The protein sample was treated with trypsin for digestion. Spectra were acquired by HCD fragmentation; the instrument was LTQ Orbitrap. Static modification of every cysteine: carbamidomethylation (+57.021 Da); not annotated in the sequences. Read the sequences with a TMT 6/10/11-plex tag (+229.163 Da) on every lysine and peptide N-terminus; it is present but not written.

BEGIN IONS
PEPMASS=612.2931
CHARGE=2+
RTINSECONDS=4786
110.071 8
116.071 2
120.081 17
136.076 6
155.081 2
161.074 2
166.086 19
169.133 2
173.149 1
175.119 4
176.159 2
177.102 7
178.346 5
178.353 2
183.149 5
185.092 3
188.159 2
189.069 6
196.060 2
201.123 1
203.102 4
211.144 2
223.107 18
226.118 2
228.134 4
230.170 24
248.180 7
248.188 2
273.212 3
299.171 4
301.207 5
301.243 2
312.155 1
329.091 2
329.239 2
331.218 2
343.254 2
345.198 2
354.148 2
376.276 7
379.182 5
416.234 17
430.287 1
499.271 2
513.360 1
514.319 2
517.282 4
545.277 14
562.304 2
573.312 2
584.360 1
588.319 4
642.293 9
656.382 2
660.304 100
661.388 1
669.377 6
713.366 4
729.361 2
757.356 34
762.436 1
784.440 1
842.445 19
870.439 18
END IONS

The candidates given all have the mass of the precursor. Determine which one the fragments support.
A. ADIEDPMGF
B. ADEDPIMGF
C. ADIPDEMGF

(B)
Per candidate, the matched b and y ions number 6 for A, 9 for B and 6 for C.

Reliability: 0.99
Peak identities: 166.09 y1 +F | 223.11 y2 +G | 354.15 y3 +M | 301.21 b1 +A | 416.23 b2 +D | 545.28 b3 +E | 660.30 b4 +D | 757.36 b5 +P | 870.44 b6 +I | 642.29 b4-H2O | 273.21 a1 | 517.28 a3 | 729.36 a5 | 842.45 a6 | 161.07 internal-MG-CO | 183.15 internal-PI-CO | 189.07 internal-MG | 211.14 internal-PI | 120.08 imm. F | 230.17 intact tag